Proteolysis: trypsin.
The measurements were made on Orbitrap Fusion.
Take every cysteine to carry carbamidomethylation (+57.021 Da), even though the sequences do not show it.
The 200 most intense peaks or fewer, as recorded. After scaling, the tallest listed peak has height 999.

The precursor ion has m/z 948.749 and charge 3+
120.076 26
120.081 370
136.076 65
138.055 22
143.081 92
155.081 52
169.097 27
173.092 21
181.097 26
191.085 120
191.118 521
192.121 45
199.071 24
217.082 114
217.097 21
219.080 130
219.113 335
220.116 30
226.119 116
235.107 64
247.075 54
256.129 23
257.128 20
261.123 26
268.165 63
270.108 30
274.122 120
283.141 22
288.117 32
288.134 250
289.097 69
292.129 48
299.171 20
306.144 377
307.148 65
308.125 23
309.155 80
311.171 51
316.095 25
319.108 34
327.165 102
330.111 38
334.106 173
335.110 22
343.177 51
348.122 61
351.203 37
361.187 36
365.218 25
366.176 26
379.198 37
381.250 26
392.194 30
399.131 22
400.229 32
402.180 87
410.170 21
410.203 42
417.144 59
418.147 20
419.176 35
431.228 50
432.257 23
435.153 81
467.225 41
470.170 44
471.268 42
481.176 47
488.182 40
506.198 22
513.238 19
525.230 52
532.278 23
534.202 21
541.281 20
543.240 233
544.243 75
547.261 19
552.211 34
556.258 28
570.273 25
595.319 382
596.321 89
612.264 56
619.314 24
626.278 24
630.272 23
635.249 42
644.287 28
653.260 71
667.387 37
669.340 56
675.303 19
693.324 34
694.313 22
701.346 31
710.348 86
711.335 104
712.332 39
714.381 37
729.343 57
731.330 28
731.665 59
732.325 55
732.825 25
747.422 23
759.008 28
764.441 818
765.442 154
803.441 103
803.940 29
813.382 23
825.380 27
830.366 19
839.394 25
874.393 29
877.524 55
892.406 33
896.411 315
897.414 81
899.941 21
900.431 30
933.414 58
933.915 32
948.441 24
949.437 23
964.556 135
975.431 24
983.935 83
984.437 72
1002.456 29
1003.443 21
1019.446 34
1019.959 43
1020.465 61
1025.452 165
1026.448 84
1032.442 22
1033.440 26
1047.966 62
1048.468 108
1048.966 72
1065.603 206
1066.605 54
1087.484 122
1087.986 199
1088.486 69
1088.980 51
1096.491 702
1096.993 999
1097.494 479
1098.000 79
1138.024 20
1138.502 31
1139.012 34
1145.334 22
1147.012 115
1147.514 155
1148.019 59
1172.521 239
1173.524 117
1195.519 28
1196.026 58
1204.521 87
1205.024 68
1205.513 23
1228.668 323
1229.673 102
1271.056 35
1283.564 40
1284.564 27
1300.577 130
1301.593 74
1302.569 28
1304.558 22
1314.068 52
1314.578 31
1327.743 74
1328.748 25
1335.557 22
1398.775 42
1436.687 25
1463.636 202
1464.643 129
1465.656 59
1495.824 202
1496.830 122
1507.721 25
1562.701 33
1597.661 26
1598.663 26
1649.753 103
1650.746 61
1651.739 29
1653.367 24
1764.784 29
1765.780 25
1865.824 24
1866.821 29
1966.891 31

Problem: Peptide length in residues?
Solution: Residue count: 25.

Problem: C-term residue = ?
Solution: The residue is lysine (K).

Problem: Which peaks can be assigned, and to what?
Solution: 120.081 -> imm(F), 136.076 -> imm(Y), 155.081 -> internal PG, 173.092 -> internal AT, 191.085 -> internal SM-CO, 191.118 -> a2, 192.121 -> a2+i, 199.071 -> internal DT-H2O, 217.082 -> internal DT, 217.097 -> internal FS-H2O, 219.080 -> internal SM, 219.113 -> b2, 220.116 -> b2+i, 226.119 -> internal PGA, 235.107 -> internal FS, 247.075 -> internal MD, 256.129 -> internal TPG, 288.134 -> b3-H2O, 292.129 -> internal YQ, 306.144 -> b3, 307.148 -> b3+i, 316.095 -> internal SMD-H2O, 327.165 -> internal TPGA, 330.111 -> internal MDT-H2O, 334.106 -> internal SMD, 335.110 -> internal SMD+i, 348.122 -> internal MDT, 419.176 -> b4-H2O, 432.257 -> y3, 435.153 -> internal SMDT, 481.176 -> internal FSMD, 534.202 -> b5-H2O, 543.240 -> internal PGATTD, 544.243 -> internal PGATTD+i, 552.211 -> b5, 595.319 -> y4, 596.321 -> y4+i, 635.249 -> b6-H2O, 653.260 -> b6, 693.324 -> y5-NH3, 710.348 -> y5, 732.325 -> y11²⁺, 732.825 -> y11²⁺+i, 825.380 -> y13²⁺, 839.394 -> y6, 896.411 -> y7, 897.414 -> y7+i, 933.414 -> y15²⁺, 933.915 -> y15²⁺+i, 975.431 -> y16-NH3²⁺, 983.935 -> y16²⁺, 984.437 -> y16²⁺+i, 1019.446 -> y17²⁺, 1025.452 -> y8, 1026.448 -> y8+i, 1047.966 -> y18²⁺, 1048.468 -> y18²⁺+i, 1048.966 -> y18²⁺+2i, 1087.484 -> y19-H2O²⁺, 1087.986 -> y19-NH3²⁺, 1088.486 -> y19-NH3²⁺+i, 1088.980 -> y19-NH3²⁺+2i, 1096.491 -> y19²⁺, 1096.993 -> y19²⁺+i, 1097.494 -> y19²⁺+2i, 1098.000 -> y19²⁺+3i, 1138.502 -> y20-NH3²⁺, 1139.012 -> y20-NH3²⁺+i, 1147.012 -> y20²⁺, 1147.514 -> y20²⁺+i, 1148.019 -> y20²⁺+2i, 1172.521 -> y9, 1173.524 -> y9+i, 1195.519 -> y21-H2O²⁺, 1196.026 -> y21-NH3²⁺, 1204.521 -> y21²⁺, 1205.024 -> y21²⁺+i, 1283.564 -> y10-NH3, 1284.564 -> y10-NH3+i, 1300.577 -> y10, 1304.558 -> y23-H2O²⁺, 1463.636 -> y11, 1464.643 -> y11+i, 1465.656 -> y11+2i, 1562.701 -> y12, 1649.753 -> y13, 1650.746 -> y13+i, 1651.739 -> y13+2i, 1764.784 -> y14, 1765.780 -> y14+i, 1865.824 -> y15, 1866.821 -> y15+i

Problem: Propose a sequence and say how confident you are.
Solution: AFSMDTPGATTDSVYQFEGEDYREK
Confidence: 99%
Likely co-fragmented peptide: LCQPAVYTSIPPVAGPAR (2+, m/z 949.00): 274.122 -> b2, 400.229 -> y4, 402.180 -> b3, 471.268 -> y5, 570.273 -> b5, 667.387 -> y7, 669.340 -> b6, 764.441 -> y8, 877.524 -> y9, 964.556 -> y10, 1065.603 -> y11, 1228.668 -> y12, 1327.743 -> y13, 1398.775 -> y14, 1495.824 -> y15